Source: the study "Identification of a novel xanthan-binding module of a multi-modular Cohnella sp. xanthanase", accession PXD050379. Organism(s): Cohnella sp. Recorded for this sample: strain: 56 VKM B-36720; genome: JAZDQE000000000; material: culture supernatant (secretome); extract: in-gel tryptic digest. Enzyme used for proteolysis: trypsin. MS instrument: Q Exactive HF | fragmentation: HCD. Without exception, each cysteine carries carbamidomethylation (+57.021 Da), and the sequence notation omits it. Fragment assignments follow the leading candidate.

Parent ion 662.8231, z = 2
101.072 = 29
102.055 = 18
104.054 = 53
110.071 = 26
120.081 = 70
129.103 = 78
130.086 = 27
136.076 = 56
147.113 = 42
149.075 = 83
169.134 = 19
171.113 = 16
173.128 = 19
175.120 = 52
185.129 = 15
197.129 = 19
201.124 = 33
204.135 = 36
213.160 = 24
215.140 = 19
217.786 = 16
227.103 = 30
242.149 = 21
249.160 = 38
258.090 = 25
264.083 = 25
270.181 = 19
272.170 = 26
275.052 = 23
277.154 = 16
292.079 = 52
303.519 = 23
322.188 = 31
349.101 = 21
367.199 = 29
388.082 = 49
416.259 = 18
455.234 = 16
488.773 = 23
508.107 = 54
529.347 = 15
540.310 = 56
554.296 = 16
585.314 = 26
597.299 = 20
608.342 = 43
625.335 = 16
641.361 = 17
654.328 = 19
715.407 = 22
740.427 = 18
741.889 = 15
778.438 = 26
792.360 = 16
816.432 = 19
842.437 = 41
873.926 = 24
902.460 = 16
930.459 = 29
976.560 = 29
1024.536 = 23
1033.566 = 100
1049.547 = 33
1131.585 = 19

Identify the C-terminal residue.
Lysine, i.e. K.

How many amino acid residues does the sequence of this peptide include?
Length: 13 residues.

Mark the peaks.
y1 +K 147.113
y2 +G 204.135
y3 +Y 367.199
y6 +GAL 608.342
y8 +GI 778.438
y10 +PT 976.560
y10^2 488.773
y11 +G 1033.566
y12^2 +C 597.299
b2 +MC 292.079
b3 +G 349.101
y1-H2O 129.103
y1-NH3 130.086
a2 264.083
IGA internal 242.149
Imm-M 104.054
Imm-Y 136.076

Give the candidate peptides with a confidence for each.
MCGPTGIGALYGK, probability 99%

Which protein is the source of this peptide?
Cysteine desulfurase (KB449_07410, A0ABT6TD93, Cohnella hashimotonis), residues 225 to 237.

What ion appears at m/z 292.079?
m/z 292.079 is assigned as b2, that is, the first 2 residues (MC), charge 1+.

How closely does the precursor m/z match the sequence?
Since the calculated m/z is 662.8230, the error works out to +0.1 ppm.

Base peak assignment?
Assignment for m/z 1033.566: y11, i.e. the last 11 residues (GPTGIGALYGK), charge 1+.